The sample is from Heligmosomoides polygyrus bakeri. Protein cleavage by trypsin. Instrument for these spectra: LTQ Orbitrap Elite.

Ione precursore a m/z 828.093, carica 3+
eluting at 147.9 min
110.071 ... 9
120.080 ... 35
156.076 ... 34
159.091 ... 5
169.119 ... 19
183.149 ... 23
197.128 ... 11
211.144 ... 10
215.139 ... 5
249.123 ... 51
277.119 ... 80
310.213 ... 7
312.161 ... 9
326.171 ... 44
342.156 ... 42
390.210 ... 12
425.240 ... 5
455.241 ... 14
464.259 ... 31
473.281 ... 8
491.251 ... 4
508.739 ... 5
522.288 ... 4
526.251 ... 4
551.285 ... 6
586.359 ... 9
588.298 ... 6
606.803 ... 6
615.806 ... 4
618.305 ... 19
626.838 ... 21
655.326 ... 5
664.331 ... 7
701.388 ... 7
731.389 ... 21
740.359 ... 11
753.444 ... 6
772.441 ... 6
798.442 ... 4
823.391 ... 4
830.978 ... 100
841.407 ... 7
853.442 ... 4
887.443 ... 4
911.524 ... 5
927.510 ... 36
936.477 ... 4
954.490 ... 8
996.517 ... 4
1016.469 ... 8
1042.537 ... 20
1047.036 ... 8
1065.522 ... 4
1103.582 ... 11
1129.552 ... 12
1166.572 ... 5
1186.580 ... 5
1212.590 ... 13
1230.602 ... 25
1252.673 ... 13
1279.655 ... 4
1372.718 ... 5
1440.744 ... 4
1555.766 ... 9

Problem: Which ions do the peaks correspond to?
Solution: 110.07 imm H | 120.08 imm F | 156.08 y1 | 159.09 imm W | 183.15 int PI-CO | 197.13 int PV | 211.14 int PI | 215.14 int LT | 249.12 a2 | 277.12 b2 | 310.21 int PVL | 326.17 int PID | 342.16 y2 | 425.24 int IDPV | 455.24 y3 | 464.26 y7 2+ | 491.25 b4 | 508.74 b9 2+ | 586.36 int PVLYI | 606.80 b11-H2O 2+ | 615.81 b11 2+ | 618.31 y4 | 626.84 y10 2+ | 655.33 b12-H2O 2+ | 664.33 b12 2+ | 731.39 y5 | 772.44 int PVLYIW | 927.51 y7 | 996.52 y17 2+ | 1016.47 b9 | 1042.54 y8 | 1047.04 y18 2+ | 1103.58 y19 2+ | 1129.55 b10 | 1212.59 b11-H2O | 1230.60 b11 | 1252.67 y10 | 1440.74 b13 | 1555.77 b14

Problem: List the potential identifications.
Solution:
1. FELTGTTHELTPIDPVLYIWH (prob. 99%)

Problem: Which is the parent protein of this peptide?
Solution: Transthyretin-like family protein (HPBE_LOCUS7136, A0A183FJF0), residues 70 to 90.

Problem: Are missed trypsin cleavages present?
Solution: None.